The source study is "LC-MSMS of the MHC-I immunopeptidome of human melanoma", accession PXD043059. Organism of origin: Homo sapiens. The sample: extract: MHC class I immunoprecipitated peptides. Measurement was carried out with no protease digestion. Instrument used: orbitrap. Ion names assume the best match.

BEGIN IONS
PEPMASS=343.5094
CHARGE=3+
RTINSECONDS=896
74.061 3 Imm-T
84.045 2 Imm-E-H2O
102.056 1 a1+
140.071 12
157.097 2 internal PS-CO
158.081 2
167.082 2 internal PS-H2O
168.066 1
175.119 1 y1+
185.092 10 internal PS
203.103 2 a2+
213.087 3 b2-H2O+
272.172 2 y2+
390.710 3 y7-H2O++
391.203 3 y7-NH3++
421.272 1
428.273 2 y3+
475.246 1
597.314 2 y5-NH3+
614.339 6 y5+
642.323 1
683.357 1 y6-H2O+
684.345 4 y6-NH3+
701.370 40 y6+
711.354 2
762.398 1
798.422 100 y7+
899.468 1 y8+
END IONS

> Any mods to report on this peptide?
Negative.

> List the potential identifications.
ETPSGERPR
Estimated confidence: very high

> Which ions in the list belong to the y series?
y1, y2, y3, y5, y6, y7 and y8.

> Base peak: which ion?
The peak at m/z 798.422 is y7+: the last 7 residues (PSGERPR), charge 1+.